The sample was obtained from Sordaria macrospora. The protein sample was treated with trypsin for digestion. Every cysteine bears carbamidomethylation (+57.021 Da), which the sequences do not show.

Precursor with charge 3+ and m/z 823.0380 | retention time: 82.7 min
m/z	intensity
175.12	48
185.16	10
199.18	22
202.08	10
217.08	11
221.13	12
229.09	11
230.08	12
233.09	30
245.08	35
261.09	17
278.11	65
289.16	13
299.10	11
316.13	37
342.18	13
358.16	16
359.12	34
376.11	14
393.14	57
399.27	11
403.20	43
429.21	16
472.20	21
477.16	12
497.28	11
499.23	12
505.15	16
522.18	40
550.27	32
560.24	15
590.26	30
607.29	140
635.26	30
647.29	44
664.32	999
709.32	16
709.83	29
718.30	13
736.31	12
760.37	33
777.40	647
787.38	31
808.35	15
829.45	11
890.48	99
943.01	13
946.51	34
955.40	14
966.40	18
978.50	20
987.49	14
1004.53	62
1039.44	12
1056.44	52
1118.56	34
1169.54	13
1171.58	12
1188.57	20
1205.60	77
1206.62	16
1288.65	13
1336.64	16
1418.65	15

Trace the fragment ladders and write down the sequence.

Neutral precursor mass: 2466.092 Da, from m/z 823.0380 at charge 3+.

Starting from water plus a proton (19.018), the y series reads from the C-terminus:
y1 175.12: +156.10 = R
y2 289.16: +114.04 = N
y3 403.20: +114.04 = N
y4 550.27: +147.07 = F
y5 607.29: +57.02 = G
y6 664.32: +57.03 = G
y7 777.40: +113.08 = L/I
y8 890.48: +113.08 = L/I
y9 1004.53: +114.05 = N
y10 1118.56: +114.03 = N
y11 1205.60: +87.04 = S
y12 1336.64: +131.04 = M
Delta (MH+ - last y): 1130.46 = an open gap

b series | from N-terminus | start H+ (1.007):
b2 278.11: +277.10 = maybe N + Y; order not shown
b3 393.14: +115.03 = D
b4 522.18: +129.04 = E
b5 635.26: +113.08 = L/I
b6 736.31: +101.05 = T

Across the two ladders, b 736.31 to the complement of y 1336.64: 395.16 = an open gap

Together the steps give (277.10 Da)DELT(395.16 Da)MSNNLLGGFNNR, with each open stretch written as its mass. Read L as L or I.

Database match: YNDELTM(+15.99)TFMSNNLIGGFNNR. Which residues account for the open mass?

277.10 Da is YN, whose residues add up to 277.106.
395.16 Da is M(+15.99)TF, whose residues add up to 395.151.
Calculated mass 2466.094 Da; observed 2466.092 Da.

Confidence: probable
Peak annotations:
* 175.12 = y1
* 202.08 = int SN
* 217.08 = int DE-CO
* 229.09 = int NN
* 230.08 = int ND
* 245.08 = int DE
* 261.09 = b2-NH3
* 278.11 = b2
* 289.16 = y2
* 316.13 = int SNN
* 342.18 = int NNL
* 358.16 = int DEL
* 359.12 = int NDE
* 376.11 = b3-NH3
* 393.14 = b3
* 403.20 = y3
* 429.21 = int SNNL
* 472.20 = int NDEL
* 505.15 = b4-NH3
* 522.18 = b4
* 550.27 = y4
* 607.29 = y5
* 635.26 = b5
* 647.29 = y6-NH3
* 664.32 = y6
* 718.30 = b6-H2O
* 736.31 = b6
* 760.37 = y7-NH3
* 777.40 = y7
* 890.48 = y8
* 987.49 = y9-NH3
* 1004.53 = y9
* 1118.56 = y10
* 1188.57 = y11-NH3
* 1205.60 = y11
* 1336.64 = y12